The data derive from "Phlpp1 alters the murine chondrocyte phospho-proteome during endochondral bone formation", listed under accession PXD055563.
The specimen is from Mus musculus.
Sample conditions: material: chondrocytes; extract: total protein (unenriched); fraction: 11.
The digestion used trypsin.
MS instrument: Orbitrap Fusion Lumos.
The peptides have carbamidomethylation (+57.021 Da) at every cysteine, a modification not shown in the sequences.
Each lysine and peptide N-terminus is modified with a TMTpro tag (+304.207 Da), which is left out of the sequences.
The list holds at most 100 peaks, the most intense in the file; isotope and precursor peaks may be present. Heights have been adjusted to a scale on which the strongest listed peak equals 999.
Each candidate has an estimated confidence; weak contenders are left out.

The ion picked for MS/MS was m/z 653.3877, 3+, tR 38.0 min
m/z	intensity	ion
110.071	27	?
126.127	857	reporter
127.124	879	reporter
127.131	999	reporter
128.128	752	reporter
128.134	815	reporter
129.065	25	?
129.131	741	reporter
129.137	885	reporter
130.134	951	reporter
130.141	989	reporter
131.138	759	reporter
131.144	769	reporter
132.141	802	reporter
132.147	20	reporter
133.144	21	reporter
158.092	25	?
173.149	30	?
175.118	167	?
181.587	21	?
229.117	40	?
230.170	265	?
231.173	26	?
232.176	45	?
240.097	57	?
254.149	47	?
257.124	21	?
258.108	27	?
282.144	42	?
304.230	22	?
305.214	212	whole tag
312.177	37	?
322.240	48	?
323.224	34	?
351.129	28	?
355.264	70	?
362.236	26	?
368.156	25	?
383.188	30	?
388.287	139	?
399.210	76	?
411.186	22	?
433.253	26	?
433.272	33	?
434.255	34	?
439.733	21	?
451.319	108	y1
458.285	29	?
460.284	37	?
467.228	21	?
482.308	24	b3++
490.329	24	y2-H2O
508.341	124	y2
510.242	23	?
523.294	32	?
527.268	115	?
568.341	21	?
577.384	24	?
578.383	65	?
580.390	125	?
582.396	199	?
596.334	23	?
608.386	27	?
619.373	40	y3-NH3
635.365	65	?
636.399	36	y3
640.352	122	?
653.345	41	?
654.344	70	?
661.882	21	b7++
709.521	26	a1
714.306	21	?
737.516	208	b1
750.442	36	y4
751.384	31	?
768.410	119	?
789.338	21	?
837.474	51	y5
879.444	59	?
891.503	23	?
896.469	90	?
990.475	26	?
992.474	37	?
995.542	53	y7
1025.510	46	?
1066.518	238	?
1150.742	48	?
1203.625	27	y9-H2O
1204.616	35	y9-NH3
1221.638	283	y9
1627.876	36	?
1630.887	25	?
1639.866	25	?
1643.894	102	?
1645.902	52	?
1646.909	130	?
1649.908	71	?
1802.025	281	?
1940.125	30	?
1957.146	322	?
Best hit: KPEGTSNQGK (confidence 0.99)
Mods: only the fixed ones; Chemical formula: C66[13C]21H147N17[15N]6O26; Calculated monoisotopic mass: 1957.1414 Da; Backbone bonds with an ion: 7 of 9; Protein: Ribosome-binding protein 1 (Rrbp1, Q99PL5)